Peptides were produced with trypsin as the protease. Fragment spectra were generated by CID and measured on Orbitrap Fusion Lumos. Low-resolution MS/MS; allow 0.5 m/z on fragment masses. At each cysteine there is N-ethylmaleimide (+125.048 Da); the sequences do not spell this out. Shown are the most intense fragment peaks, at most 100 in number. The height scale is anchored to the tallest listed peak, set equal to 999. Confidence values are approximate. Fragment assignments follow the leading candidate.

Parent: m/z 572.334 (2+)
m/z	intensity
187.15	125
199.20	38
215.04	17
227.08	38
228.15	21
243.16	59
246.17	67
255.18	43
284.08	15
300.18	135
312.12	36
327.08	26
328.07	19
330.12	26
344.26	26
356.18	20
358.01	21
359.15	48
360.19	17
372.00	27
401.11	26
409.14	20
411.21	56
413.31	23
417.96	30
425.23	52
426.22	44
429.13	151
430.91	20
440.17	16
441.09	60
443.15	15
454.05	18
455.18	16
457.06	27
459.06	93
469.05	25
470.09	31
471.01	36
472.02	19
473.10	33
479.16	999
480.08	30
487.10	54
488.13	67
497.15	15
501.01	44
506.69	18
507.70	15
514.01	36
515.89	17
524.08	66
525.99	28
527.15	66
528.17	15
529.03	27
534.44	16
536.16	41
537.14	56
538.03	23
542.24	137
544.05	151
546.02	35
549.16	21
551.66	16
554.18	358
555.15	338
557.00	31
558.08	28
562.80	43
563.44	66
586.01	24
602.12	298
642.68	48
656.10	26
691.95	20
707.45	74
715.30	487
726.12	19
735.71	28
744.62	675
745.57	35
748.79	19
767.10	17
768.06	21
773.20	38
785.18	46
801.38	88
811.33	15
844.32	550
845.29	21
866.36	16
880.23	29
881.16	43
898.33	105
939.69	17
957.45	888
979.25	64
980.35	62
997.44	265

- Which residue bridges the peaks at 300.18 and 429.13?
  A residue mass of 129.04, that of glutamate (E), matches the observed gap of 128.95.

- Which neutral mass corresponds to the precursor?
  By the relation M = (m/z − 1.00728) × 2, M is 1142.653 Da.

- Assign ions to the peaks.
  246.17: y2
359.15: y3
488.13: y4
602.12: y5
715.30: y6
844.32: y7
957.45: y8
479.16: y8(2+)
187.15: b2
300.18: b3
429.13: b4
542.24: b5
785.18: b7
898.33: b8
997.44: b9
411.21: b4-18
401.11: a4
360.19: y3 M+1
845.29: y7 M+1

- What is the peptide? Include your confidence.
  SVLELNELVK
Probability: 99%